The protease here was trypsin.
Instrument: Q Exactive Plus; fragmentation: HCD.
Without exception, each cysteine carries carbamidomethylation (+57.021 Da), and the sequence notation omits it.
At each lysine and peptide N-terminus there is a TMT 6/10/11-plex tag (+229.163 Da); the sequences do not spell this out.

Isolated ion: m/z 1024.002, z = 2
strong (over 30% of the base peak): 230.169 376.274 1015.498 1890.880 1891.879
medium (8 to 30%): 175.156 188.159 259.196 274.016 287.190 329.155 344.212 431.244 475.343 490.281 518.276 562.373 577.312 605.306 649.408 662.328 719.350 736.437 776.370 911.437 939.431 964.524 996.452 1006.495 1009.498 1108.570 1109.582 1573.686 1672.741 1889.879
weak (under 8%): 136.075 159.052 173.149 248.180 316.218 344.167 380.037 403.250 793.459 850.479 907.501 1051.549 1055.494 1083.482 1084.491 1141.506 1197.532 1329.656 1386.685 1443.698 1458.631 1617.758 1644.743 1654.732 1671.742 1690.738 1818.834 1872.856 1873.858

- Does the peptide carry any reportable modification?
  No, there is none to report.

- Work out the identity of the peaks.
  y1 376.274
y2 475.343
y3 562.373
y4 649.408
y5 736.437
y6 793.459
y7 850.479
y8 907.501
y9 964.524
y10 1051.549
y11 1108.570
b1 287.190
b2 344.212
b3 431.244
b4 518.276
b5 605.306
b6 662.328
b7 719.350
b8 776.370
b9 939.431
b10 996.452
b11 1083.482
b13 1197.532
b19 1671.742
a1 259.196
a2 316.218
a3 403.250
a4 490.281
a5 577.312
a9 911.437
a11 1055.494
precursor-NH3^2+ 1015.498
immonium Y 136.075
intact tag 230.169
y11 isotope 1109.582

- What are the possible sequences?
  1. GGSSSGGGYGSGGGGSSSVK | 99%

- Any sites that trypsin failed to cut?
  There are none.